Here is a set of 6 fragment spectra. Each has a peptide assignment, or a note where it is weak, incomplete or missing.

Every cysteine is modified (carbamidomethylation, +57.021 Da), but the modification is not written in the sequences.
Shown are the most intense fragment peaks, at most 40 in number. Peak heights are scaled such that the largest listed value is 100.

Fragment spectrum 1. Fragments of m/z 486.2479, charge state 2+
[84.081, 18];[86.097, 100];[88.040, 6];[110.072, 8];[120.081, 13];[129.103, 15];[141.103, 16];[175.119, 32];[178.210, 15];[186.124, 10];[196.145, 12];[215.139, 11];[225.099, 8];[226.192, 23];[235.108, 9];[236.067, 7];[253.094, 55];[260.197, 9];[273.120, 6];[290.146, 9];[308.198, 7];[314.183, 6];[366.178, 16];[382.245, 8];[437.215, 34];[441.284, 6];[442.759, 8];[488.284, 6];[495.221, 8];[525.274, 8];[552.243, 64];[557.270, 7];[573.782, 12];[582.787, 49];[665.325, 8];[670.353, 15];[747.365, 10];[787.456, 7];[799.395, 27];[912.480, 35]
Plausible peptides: none found

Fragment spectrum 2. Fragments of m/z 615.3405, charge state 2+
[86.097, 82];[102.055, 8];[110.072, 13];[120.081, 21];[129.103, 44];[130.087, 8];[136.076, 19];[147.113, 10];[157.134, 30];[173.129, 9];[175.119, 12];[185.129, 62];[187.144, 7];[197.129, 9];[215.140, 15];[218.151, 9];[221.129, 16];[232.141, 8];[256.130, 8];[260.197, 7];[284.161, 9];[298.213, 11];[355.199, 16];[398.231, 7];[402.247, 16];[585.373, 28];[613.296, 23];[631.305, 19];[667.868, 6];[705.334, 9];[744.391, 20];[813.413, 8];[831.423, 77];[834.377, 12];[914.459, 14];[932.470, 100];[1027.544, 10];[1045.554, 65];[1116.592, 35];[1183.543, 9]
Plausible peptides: no confident match

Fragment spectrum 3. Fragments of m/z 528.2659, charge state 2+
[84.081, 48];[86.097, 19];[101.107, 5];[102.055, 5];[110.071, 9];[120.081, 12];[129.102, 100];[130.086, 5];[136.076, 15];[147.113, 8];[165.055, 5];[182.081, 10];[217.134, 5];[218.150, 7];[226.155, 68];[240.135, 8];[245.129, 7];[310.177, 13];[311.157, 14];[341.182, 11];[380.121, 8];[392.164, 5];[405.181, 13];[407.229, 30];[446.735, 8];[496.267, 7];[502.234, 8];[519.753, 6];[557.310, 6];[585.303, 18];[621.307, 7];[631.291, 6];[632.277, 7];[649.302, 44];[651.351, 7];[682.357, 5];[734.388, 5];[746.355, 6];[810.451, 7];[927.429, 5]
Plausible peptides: unassigned

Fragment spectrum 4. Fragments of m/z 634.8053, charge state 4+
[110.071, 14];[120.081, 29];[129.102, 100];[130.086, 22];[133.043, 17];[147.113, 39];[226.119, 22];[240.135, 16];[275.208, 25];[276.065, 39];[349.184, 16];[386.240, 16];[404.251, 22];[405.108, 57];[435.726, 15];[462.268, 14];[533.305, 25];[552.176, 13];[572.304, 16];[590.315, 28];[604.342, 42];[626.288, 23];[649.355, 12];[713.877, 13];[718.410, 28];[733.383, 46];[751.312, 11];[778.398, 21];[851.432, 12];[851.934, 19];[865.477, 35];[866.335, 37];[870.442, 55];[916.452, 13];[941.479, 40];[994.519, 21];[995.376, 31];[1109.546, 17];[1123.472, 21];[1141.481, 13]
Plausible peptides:
- M[+15.9949]DQANKEFEELN[+0.9840]KAHEAALSSR selected as M+1 | medium
- M[+15.9949]DQANKEFEELNKAHEAALSSR selected as M+2 | very low
Peak assignments (top candidate):
110.071 → immonium H
120.081 → immonium F
349.184 → y3
435.726 → y8^2
462.268 → y4
533.305 → y5
604.342 → y6
649.355 → y12^2
713.877 → y13^2
733.383 → y7
778.398 → y14^2
851.934 → y15^2
870.442 → y8
916.452 → y16^2
941.479 → y9

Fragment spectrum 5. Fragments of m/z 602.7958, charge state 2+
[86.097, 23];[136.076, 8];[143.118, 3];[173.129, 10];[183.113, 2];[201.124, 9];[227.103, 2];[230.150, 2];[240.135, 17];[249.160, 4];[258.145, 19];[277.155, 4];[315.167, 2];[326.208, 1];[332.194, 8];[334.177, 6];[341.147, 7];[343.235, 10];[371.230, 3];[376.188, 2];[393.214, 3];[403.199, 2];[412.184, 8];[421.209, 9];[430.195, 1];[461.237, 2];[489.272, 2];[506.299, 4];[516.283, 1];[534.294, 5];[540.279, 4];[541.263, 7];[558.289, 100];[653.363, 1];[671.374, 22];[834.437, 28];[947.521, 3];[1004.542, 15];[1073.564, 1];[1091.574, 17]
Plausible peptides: not identified

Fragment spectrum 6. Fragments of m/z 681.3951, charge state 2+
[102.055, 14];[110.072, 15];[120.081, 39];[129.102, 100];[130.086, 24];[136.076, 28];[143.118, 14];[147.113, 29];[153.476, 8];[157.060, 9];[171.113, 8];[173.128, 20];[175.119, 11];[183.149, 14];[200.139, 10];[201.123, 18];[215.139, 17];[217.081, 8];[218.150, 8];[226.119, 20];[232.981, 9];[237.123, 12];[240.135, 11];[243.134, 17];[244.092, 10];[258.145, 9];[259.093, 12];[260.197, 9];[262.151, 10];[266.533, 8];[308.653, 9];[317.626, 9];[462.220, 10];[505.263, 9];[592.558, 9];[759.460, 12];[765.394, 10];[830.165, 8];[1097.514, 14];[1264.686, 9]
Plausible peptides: none found

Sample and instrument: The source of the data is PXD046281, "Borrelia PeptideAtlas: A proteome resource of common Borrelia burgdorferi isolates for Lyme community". Sample origin: Borreliella burgdorferi.